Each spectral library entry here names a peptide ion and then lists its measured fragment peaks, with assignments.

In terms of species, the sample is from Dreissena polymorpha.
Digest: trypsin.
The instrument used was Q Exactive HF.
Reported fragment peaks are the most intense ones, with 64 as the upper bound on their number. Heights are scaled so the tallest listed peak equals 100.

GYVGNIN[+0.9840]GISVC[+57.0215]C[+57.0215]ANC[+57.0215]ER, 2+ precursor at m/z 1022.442
168.0657 16
172.0721 4 int(GN)
175.1193 15 y1
180.7057 4
186.0763 14
193.0972 16 a2
204.0861 40
214.2474 16
221.0919 23 b2
271.1414 15 int(VGN)
273.0858 7
320.1594 4 b3
339.2000 4
347.1360 6 int(SVC[+57.0215])
375.1297 7
384.2262 4 int(VGNI)
430.6756 4
446.2029 6
464.1899 6 y3
474.1996 22 b5-NH3
488.2118 4
491.2224 4 b5
559.2850 5
578.2339 15 y4
587.2831 16 b6-NH3
604.3047 6 b6
649.2718 6 y5
809.3005 16 y6
969.3345 47 y7
999.5043 4
1068.4042 21 y8
1155.4302 78 y9
1268.5079 21 y10
1325.5427 53 y11
1423.5220 6 y12-NH3
1440.5637 100 y12
1553.6515 19 y13
1724.6926 13 y15
1725.7390 6
Confidence: near certain, 99%

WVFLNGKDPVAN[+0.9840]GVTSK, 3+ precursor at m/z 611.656
129.1022 19 y1-H2O
130.0650 6
130.0857 2 y1-NH3
132.0812 2
133.0432 14
136.0756 6
141.1025 10
147.1125 8 y1
159.0918 20 immonium W
161.0379 3
169.0971 7
169.1333 2
170.0609 10
173.1287 2
175.1191 14
186.1262 10
187.0886 11
199.1812 7
201.1232 3
213.1387 3
214.1001 6
215.0851 12
227.1751 3
232.1115 100
233.1653 7
234.1436 2 y2
239.0943 6
241.1333 15
243.1084 2
258.1606 31 a2
260.1074 12
261.1591 3
283.1410 3
286.1540 8 b2
299.0602 2
300.0623 3
306.1592 3
335.1923 7 y3
355.0720 17
356.0690 15
357.0655 8
433.2209 2 b3
454.2304 2
475.2122 3
491.2785 9 y5
492.2393 9
563.2733 16
606.3063 12 y6
654.3389 3
662.3184 10
675.3442 3
676.3599 19
677.3505 20 y7
753.4092 2
774.4137 3 y15++
791.3918 17 b15-H2O++
866.4985 3
873.4736 16 y9
874.4614 6
906.4143 8
963.4356 91
988.4995 6 y10
995.4449 2
1062.5090 6
Confidence: near certain, 98%